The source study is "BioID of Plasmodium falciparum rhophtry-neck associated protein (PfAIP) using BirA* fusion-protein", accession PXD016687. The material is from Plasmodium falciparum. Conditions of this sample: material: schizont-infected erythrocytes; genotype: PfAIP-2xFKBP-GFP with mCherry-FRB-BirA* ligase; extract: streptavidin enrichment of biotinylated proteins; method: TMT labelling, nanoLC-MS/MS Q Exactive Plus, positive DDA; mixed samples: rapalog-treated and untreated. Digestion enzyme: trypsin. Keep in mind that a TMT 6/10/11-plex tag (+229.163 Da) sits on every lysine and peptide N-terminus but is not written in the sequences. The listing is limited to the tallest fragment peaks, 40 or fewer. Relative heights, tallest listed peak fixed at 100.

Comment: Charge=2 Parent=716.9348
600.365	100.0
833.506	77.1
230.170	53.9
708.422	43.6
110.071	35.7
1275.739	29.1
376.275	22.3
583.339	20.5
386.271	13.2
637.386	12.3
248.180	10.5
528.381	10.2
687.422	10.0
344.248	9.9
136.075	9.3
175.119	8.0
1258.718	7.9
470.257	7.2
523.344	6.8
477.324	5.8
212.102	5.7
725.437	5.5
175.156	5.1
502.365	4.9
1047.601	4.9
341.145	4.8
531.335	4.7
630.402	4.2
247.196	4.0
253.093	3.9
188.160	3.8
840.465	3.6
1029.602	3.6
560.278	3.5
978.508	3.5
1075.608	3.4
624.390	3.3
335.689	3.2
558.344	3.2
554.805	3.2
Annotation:
* 376.275 = y(1) +K
* 523.344 = y(2) +F
* 637.386 = y(3) +N
* 833.506 = y(5) +PV
* 1047.601 = y(7) +VD
* 386.271 = b(1) +R
* 600.365 = b(3) +VD
* 583.339 = b(3)-NH3
* 708.422 = precursor-NH3(2+)
* 230.170 = cleaved tag
Call: RVDPVNFK
Est. probability: 0.98
Mods: only the fixed ones; Elemental formula: C60[13C]8H111N15[15N]2O16; Monoisotopic mass: 1431.8604 Da; Precursor mass error: -3.7 ppm; Matched intensity: 62%; Taxon: Bos taurus; Neutral mass: 1431.855 Da; Cleavage: one end was not made by the enzyme; Residues whose order the peaks leave open: V2-D3, P4-V5